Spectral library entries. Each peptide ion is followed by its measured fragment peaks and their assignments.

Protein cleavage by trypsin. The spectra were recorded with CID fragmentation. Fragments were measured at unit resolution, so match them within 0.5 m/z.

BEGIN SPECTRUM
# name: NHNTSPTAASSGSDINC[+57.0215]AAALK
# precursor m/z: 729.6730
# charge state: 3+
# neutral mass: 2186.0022
#M/Z | rel_int [%] | label
1021.3 | 100 | b21^2
929.2 | 39 | b19^2
747.4 | 38 | y7
1022.0 | 33 | 
964.6 | 26 | b20^2
554.4 | 25 | b5 or b12-18^2
894.5 | 23 | b9
860.6 | 22 | y8
1012.3 | 19 | 
778.5 | 19 | 
447.8 | 17 | b9^2
920.3 | 17 | 
779.6 | 17 | 
748.4 | 16 | y7 M+1
893.7 | 15 | b18^2
955.7 | 13 | b20-18^2
1062.5 | 13 | y10
647.5 | 12 | y13^2
482.4 | 12 | 
975.5 | 12 | y9
823.4 | 12 | b8
1119.6 | 11 | y11
598.0 | 11 | b13-18^2
1120.6 | 10 | y11 M+1
595.0 | 10 | y12-18^2
331.4 | 10 | y3
930.0 | 10 | 
861.6 | 9 | y8 M+1
529.3 | 9 | 
403.4 | 9 | 
981.4 | 9 | b10
438.9 | 9 | 
491.5 | 9 | b10^2
473.4 | 9 | y5
884.7 | 8 | 
965.6 | 8 | 
1013.2 | 8 | 
412.3 | 8 | b8^2
517.0 | 8 | 
646.6 | 7 | 
921.2 | 7 | 
777.9 | 7 | b16^2
589.5 | 7 | 
976.5 | 7 | y9 M+1
536.4 | 7 | 
895.5 | 7 | b9 M+1
526.5 | 7 | 
637.8 | 7 | 
402.4 | 6 | y4
564.2 | 6 | 
849.4 | 6 | 
638.7 | 6 | 
260.3 | 6 | y2
565.3 | 6 | 
394.6 | 6 | 
525.7 | 5 | 
545.5 | 5 | 
551.6 | 5 | 
858.6 | 5 | 
435.4 | 5 | 
1063.6 | 5 | y10 M+1
505.3 | 5 | 
434.2 | 5 | 
946.6 | 5 | 
END SPECTRUM
Probability correct: 99%

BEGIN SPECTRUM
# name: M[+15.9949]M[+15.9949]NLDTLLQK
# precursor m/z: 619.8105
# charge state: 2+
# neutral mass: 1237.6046
#M/Z | rel_int [%] | label
817.1 | 100 | 
390.3 | 57 | 
717.5 | 27 | y6
944.6 | 22 | y8
695.1 | 17 | 
759.6 | 14 | 
830.6 | 11 | y7
388.4 | 11 | y3
718.5 | 9 | y6 M+1
538.6 | 9 | 
945.6 | 9 | y8 M+1
378.3 | 7 | 
295.2 | 6 | b2
409.2 | 6 | b3
231.2 | 6 | 
389.7 | 5 | 
964.4 | 5 | 
818.0 | 5 | 
808.3 | 5 | 
406.3 | 5 | 
637.3 | 5 | b5
539.5 | 5 | 
831.6 | 5 | y7 M+1
946.6 | 5 | 
874.2 | 5 | 
258.3 | 4 | y2-17
529.5 | 4 | 
275.3 | 4 | y2
1092.6 | 4 | b9
480.6 | 4 | 
458.4 | 4 | 
851.4 | 4 | b7
243.2 | 4 | 
750.6 | 4 | 
761.5 | 3 | 
873.5 | 3 | 
494.3 | 3 | a4
700.5 | 3 | y6-17
994.6 | 3 | 
541.5 | 3 | 
345.3 | 3 | 
540.4 | 3 | 
199.2 | 3 | 
947.5 | 3 | 
1109.7 | 2 | 
638.4 | 2 | b5 M+1
834.4 | 2 | b7-17
927.6 | 2 | y8-17
965.5 | 2 | 
832.7 | 2 | 
699.4 | 2 | y6-18
257.2 | 2 | y2-18
1102.6 | 2 | 
812.5 | 2 | 
762.5 | 2 | 
1091.6 | 2 | y9
537.5 | 2 | 
809.1 | 2 | 
227.3 | 2 | 
674.5 | 2 | 
833.5 | 2 | 
328.3 | 2 | 
1093.6 | 2 | b9 M+1
203.2 | 2 | 
END SPECTRUM
Probability correct: 99%